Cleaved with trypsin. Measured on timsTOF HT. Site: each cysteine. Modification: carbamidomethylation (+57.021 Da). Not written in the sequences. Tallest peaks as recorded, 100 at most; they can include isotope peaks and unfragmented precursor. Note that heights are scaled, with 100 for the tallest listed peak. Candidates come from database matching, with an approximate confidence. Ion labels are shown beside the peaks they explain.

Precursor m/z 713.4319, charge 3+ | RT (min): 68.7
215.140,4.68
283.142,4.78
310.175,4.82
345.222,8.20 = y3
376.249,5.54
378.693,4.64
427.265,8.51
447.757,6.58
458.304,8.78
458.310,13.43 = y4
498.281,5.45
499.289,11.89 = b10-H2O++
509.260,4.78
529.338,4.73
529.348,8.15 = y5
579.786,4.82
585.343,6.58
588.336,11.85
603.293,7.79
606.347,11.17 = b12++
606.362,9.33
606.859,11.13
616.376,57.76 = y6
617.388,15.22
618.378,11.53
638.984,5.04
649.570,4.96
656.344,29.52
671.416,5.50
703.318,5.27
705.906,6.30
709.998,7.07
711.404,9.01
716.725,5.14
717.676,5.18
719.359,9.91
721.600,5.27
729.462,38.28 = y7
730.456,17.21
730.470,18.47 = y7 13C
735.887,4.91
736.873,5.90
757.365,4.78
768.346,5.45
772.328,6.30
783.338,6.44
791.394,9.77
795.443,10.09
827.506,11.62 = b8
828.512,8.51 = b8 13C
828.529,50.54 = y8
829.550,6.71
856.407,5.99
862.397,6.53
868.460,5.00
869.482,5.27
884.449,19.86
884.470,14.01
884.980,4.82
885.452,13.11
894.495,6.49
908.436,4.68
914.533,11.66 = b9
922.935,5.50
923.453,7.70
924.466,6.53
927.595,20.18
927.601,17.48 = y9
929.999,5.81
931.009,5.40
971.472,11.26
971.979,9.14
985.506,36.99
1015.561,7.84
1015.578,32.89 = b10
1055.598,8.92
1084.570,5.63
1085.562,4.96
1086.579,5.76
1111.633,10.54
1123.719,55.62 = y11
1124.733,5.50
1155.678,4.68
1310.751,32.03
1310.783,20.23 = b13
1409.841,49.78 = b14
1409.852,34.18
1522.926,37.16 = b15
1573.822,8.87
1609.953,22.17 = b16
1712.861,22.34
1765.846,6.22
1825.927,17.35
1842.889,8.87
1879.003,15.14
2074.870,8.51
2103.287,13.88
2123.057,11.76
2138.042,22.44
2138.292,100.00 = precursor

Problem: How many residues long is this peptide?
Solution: Its length is 21 residues.

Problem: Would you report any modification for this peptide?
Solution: Negative.

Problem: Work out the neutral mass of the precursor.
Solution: With 1.00728 as the proton mass, (m/z − 1.00728) × 3 = 2137.274 Da.

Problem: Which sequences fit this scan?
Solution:
* KKGESLLASTPVVVLSAIIGR, probability 99%
Likely also present: IFPAGVATGQLVTDIFQYAK, charge 3, m/z 713.72; its peaks: 585.343: b6 | 656.344: y5 | 884.449: y7 | 985.506: y8 | 1084.570: y9 | 1879.003: y18